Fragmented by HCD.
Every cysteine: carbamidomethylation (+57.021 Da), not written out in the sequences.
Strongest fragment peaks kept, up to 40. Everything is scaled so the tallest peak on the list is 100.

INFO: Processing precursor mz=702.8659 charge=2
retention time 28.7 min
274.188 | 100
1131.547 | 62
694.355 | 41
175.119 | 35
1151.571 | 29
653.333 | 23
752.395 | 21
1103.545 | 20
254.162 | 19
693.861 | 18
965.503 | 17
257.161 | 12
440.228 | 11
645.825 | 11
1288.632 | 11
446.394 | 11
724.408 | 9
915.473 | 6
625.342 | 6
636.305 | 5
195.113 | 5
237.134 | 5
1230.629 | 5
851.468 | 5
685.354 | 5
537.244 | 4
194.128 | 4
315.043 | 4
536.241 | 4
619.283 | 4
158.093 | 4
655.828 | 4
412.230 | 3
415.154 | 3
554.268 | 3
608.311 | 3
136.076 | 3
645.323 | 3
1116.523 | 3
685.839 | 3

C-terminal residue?
It is arginine (R).

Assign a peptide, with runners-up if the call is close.
PRGENVVYSEVR
Confidence in the match: 99%

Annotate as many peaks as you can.
136.076 = immonium Y; 158.093 = y1-NH3; 175.119 = y1; 237.134 = b2-NH3; 254.162 = b2; 257.161 = y2-NH3; 274.188 = y2; 412.230 = a4; 440.228 = b4; 537.244 = b5-NH3; 554.268 = b5; 625.342 = a6; 636.305 = b6-NH3; 645.323 = y11-H2O++; 645.825 = y11-NH3++; 653.333 = b6; 693.861 = precursor-H2O++; 694.355 = precursor-NH3++; 724.408 = a7; 752.395 = b7; 851.468 = y7; 915.473 = b8; 965.503 = y8; 1103.545 = a10; 1131.547 = b10; 1151.571 = y10; 1230.629 = b11

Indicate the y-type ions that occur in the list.
y1, y2, y7, y8 and y10.

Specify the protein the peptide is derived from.
Fc receptor-like protein 5 (FCRL5, Q96RD9), residues 917 to 928.

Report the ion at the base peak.
m/z 274.188 corresponds to y2, i.e. the last 2 residues (VR), charge 1+.

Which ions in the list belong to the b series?
b2, b4, b5, b6, b7, b8, b10 and b11.